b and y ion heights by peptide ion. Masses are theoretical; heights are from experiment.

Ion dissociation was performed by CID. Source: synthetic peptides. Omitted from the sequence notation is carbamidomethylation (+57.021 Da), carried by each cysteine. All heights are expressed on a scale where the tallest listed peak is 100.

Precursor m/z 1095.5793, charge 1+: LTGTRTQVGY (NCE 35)
338.171 2 y3
373.208 4 b4
466.230 5 y4
529.309 47 b5
567.277 6 y5
630.357 28 b6
723.378 36 y6
758.416 37 b7
824.426 14 y7
857.484 27 b8
881.448 43 y8
914.505 100 b9
982.495 15 y9

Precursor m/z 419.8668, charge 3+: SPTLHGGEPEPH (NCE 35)
156.077 6 y1
185.092 25 b2
191.590 2 y3^2
240.116 38 y4^2
253.130 41 y2
268.645 6 b5^2
286.140 2 b3
297.156 2 b6^2
304.637 2 y5^2
325.666 6 b7^2
333.148 4 y6^2
361.659 20 y7^2
382.172 52 y3
390.188 27 b8^2
399.224 34 b4
430.188 14 y8^2
438.714 6 b9^2
479.225 44 y4
486.730 7 y9^2
503.235 45 b10^2
536.283 20 b5
537.254 100 y10^2
551.762 7 b11^2
585.781 8 y11^2
593.304 2 b6
608.267 2 y5
650.326 4 b7
665.289 6 y6
722.310 7 y7
779.368 11 b8

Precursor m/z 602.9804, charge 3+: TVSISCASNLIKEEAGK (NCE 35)
201.123 5 b2
660.335 2 y12^2
703.851 12 y13^2
760.393 5 y14^2
803.909 100 y15^2
806.371 1 b8

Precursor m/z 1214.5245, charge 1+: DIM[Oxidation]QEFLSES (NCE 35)
376.154 1 b3
504.212 1 b4
582.277 2 y5
633.255 14 b5
711.320 2 y6
780.323 27 b6
839.378 4 y7
893.407 100 b7
980.439 57 b8
986.414 6 y8
1099.498 2 y9
1109.482 96 b9

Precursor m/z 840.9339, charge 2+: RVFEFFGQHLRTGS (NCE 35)
256.177 2 b2
399.714 2 y7^2
403.245 10 b3
420.220 7 y4
428.225 1 y8^2
442.227 3 b7^2
501.759 3 y9^2
506.256 2 b8^2
532.288 32 b4
533.304 14 y5
574.785 24 b9^2
575.294 12 y10^2
631.327 18 b10^2
639.815 13 y11^2
670.363 18 y6
679.356 28 b5
709.378 51 b11^2
713.349 8 y12^2
759.902 20 b12^2
762.883 13 y13^2
788.413 100 b13^2
798.422 23 y7
826.425 10 b6
855.443 17 y8
883.446 8 b7
1002.512 12 y9
1011.505 37 b8
1148.564 19 b9
1149.580 56 y10
1261.648 18 b10
1278.623 10 y11
1417.749 1 b11
1425.691 13 y12
1524.759 13 y13

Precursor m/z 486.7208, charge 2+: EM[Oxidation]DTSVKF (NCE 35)
166.086 42 y1
277.085 10 b2
294.181 100 y2
392.112 2 b3
393.250 20 y3
404.181 14 b7^2
422.199 7 y7^2
480.282 51 y4
581.329 13 y5
679.260 13 b6
696.356 33 y6
807.355 10 b7
843.392 10 y7

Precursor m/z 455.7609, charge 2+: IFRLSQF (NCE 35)
166.086 54 y1
261.160 15 b2
294.145 17 y2
309.192 5 b5^2
325.685 1 y5^2
373.221 39 b6^2
381.177 13 y3
399.219 2 y6^2
417.261 26 b3
494.261 12 y4
530.345 19 b4
617.377 29 b5
650.362 45 y5
745.436 100 b6
797.430 13 y6

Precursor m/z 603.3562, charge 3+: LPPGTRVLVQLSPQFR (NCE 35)
211.144 4 b2
467.298 2 b9^2
531.327 3 b10^2
547.299 4 y4
587.869 2 b11^2
622.367 1 b6
631.385 3 b12^2
634.331 3 y5
747.415 2 y6
750.936 2 y13^2
799.462 100 y14^2

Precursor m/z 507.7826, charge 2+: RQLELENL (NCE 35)
246.145 29 y2
285.167 2 b2
320.692 1 b5^2
375.187 14 y3
385.214 14 b6^2
398.251 12 b3
442.235 100 b7^2
488.271 19 y4
527.294 25 b4
617.314 6 y5
640.378 31 b5
730.398 4 y6
769.420 62 b6
883.463 25 b7

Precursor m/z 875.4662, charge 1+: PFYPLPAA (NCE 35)
258.145 21 y3
371.229 2 y4
408.192 18 b3
468.282 72 y5
505.245 11 b4
618.329 100 b5
631.345 28 y6
715.381 5 b6
778.413 2 y7
786.419 31 b7

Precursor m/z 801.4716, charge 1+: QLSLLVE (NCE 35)
242.150 3 b2
247.129 1 y2
329.182 3 b3
360.213 3 y3
442.266 11 b4
473.297 12 y4
555.350 59 b5
560.329 12 y5
654.419 100 b6

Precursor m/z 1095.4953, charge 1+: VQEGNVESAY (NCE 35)
469.193 3 y4
528.241 10 b5
568.261 2 y5
627.310 30 b6
739.326 36 y7
756.352 33 b7
843.384 17 b8
868.368 33 y8
914.421 100 b9

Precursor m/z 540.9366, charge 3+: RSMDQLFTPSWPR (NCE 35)
175.119 4 y1
245.608 4 b4^2
272.172 14 y2
321.672 64 y5^2
366.179 14 b6^2
372.195 36 y6^2
439.713 57 b7^2
445.730 18 y7^2
458.251 14 y3
490.208 100 b4
502.272 14 y8^2
545.283 4 y4
582.279 7 b10^2
618.266 14 b5
642.336 100 y5
675.319 21 b11^2
689.335 4 y11^2
723.845 11 b12^2
731.350 32 b6
732.851 21 y12^2
743.383 46 y6
878.419 14 b7
890.452 18 y7
979.467 21 b8

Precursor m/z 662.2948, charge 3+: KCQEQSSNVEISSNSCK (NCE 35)
289.133 2 b2
307.143 3 y2
337.650 1 b5^2
341.645 1 y6^2
381.166 2 b6^2
394.175 11 y3
398.187 9 y7^2
417.191 2 b3
424.682 2 b7^2
462.708 8 y8^2
481.703 8 b8^2
508.218 17 y4
512.242 7 y9^2
531.238 78 b9^2
546.234 5 b4
569.264 9 y10^2
595.250 86 y5
612.780 5 y11^2
652.301 100 b11^2
656.296 7 y12^2
674.293 7 b5
682.282 75 y6
695.817 43 b12^2
720.325 4 y13^2
739.333 10 b13^2
761.325 3 b6
784.846 4 y14^2
795.367 44 y7
796.354 29 b14^2
839.870 6 b15^2
848.357 5 b7
919.886 22 b16^2
924.409 47 y8
928.891 2 y16^2
962.400 9 b8
1023.478 6 y9
1061.468 16 b9
1137.521 2 y10
1190.511 10 b10